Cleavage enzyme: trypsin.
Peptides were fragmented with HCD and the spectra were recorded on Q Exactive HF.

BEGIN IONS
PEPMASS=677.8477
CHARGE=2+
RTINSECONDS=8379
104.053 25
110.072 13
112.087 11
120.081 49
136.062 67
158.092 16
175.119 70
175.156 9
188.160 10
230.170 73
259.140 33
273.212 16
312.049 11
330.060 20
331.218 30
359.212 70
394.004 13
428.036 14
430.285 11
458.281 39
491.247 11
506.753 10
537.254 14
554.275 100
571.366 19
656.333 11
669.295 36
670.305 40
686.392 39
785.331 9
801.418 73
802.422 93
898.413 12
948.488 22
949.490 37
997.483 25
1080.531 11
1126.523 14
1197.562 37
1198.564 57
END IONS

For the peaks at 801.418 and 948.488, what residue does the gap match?
The two peaks differ by 147.070; this matches phenylalanine (F), residue mass 147.068.

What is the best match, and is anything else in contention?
{"[TMT6plex]-EVIDDFMTR": 0.99}

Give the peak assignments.
immonium M 104.05 | immonium R-NH3 112.09 | immonium F 120.08 | y1-NH3 158.09 | y1 175.12 | tag ion 230.17 | y2-NH3 259.14 | a1 331.22 | b1 359.21 | a2 430.29 | b2 458.28 | y4-NH3 537.25 | y4 554.28 | b3 571.37 | y5 669.30 | b4 686.39 | b5 801.42 | b6 948.49

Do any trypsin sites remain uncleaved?
Count: 0.

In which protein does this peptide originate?
Sterol 26-hydroxylase, mitochondrial (CYP27A1, Q02318), residues 180 to 188.